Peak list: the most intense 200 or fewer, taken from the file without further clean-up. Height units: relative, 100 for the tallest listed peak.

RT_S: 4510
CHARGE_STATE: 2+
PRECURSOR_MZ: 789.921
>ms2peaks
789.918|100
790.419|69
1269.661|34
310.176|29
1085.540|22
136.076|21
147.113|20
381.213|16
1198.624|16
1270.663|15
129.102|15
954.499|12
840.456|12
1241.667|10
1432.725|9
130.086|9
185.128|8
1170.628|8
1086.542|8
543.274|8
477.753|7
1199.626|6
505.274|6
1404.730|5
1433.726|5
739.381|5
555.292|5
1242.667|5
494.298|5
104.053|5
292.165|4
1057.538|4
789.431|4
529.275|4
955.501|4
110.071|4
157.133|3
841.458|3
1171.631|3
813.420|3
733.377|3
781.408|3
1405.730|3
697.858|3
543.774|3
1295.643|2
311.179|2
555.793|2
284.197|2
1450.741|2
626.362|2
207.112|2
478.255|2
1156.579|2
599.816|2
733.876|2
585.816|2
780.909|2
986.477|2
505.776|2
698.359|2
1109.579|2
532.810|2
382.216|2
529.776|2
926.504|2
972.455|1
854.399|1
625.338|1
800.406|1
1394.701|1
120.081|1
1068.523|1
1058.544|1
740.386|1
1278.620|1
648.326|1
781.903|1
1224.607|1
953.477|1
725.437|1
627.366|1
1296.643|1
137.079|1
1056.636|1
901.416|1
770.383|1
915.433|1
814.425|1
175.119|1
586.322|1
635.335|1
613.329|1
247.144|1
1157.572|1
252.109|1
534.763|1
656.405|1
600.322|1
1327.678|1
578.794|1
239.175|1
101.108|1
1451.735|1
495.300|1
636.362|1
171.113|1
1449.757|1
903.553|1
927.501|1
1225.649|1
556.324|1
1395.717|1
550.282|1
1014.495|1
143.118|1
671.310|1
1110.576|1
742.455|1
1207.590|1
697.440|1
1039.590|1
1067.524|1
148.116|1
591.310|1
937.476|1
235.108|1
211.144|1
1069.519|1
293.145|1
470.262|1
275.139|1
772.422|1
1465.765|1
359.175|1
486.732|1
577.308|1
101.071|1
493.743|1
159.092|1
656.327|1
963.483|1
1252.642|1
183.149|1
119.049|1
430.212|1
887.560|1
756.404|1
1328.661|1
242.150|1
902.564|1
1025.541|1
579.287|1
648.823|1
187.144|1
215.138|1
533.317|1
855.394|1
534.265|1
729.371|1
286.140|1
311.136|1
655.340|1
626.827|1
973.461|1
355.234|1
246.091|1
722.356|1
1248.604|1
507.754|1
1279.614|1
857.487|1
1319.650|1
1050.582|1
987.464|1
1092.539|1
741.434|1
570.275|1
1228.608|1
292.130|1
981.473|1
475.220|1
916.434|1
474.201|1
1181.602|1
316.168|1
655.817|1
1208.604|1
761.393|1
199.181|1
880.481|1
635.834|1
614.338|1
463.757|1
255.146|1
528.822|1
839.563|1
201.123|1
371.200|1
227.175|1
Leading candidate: IAVADRVDNMLAYK, 70%; else LAVADRVDNMLAYK, 30%
Leucine and isoleucine cannot be told apart here.
Precursor neutral mass: 1577.827 Da
Annotation (top candidate): 101.108 -> imm K, 104.053 -> imm M, 129.102 -> y_1-H2O+, 130.086 -> y_1-NH3+, 136.076 -> imm Y, 137.079 -> imm Y M+1, 143.118 -> int AV-CO, 147.113 -> y_1+, 148.116 -> y_1+ M+1, 157.133 -> a_2+, 171.113 -> int AV, 185.128 -> b_2+, 207.112 -> int AY-CO, 235.108 -> int AY, 242.150 -> int AVA, 246.091 -> int NM, 284.197 -> b_3+, 286.140 -> int VAD, 292.165 -> y_2-H2O+, 310.176 -> y_2+, 311.179 -> y_2+ M+1, 316.168 -> int MLA, 355.234 -> b_4+, 359.175 -> int NML, 381.213 -> y_3+, 382.216 -> y_3+ M+1, 430.212 -> int NMLA, 470.262 -> b_5+, 474.201 -> int DNML, 477.753 -> b_9++, 478.255 -> b_9++ M+1, 494.298 -> y_4+, 495.300 -> y_4+ M+1, 534.265 -> b_10-H2O++, 534.763 -> b_10-NH3++, 543.274 -> b_10++, 543.774 -> b_10++ M+1, 555.292 -> y_9++, 555.793 -> y_9++ M+1, 599.816 -> b_11++, 600.322 -> b_11++ M+1, 625.338 -> y_5+, 626.362 -> b_6+, 626.827 -> b_12-NH3++, 627.366 -> b_6+ M+1, 635.335 -> b_12++, 635.834 -> b_12++ M+1, 648.326 -> y_11++, 648.823 -> y_11++ M+1, 697.440 -> a_7+, 697.858 -> y_12++, 698.359 -> y_12++ M+1, 722.356 -> y_6-NH3+, 725.437 -> b_7+, 733.377 -> y_13++, 733.876 -> y_13++ M+1, 739.381 -> y_6+, 740.386 -> y_6+ M+1, 780.909 -> prec-H2O++, 781.408 -> prec-NH3++, 781.903 -> prec-NH3++ M+1, 789.918 -> prec++, 790.419 -> prec++ M+1, 840.456 -> b_8+, 841.458 -> b_8+ M+1, 854.399 -> y_7+, 926.504 -> a_9+, 927.501 -> a_9+ M+1, 937.476 -> b_9-NH3+, 953.477 -> y_8+, 954.499 -> b_9+, 955.501 -> b_9+ M+1, 1067.524 -> b_10-H2O+, 1068.523 -> b_10-NH3+, 1069.519 -> b_10-NH3+ M+1, 1085.540 -> b_10+, 1086.542 -> b_10+ M+1, 1109.579 -> y_9+, 1110.576 -> y_9+ M+1, 1170.628 -> a_11+, 1171.631 -> a_11+ M+1, 1181.602 -> b_11-NH3+, 1198.624 -> b_11+, 1199.626 -> b_11+ M+1, 1224.607 -> y_10+, 1241.667 -> a_12+, 1242.667 -> a_12+ M+1, 1252.642 -> b_12-NH3+, 1269.661 -> b_12+, 1270.663 -> b_12+ M+1, 1278.620 -> y_11-NH3+, 1279.614 -> y_11-NH3+ M+1, 1295.643 -> y_11+, 1296.643 -> y_11+ M+1, 1394.701 -> y_12+, 1404.730 -> a_13+, 1405.730 -> a_13+ M+1, 1432.725 -> b_13+, 1433.726 -> b_13+ M+1

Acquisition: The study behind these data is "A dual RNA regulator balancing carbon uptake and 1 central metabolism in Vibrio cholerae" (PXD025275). Organism(s): Vibrio cholerae O1 biovar El Tor str. N16961. Experimental condition: material: cell lysate immunoprecipitate; genotype: wild type with empty vector control; treatment: anti-FLAG pull-down; medium: LB; time: mid-log phase. Protein cleavage by trypsin. Instrument: Q Exactive Plus; fragmentation: HCD.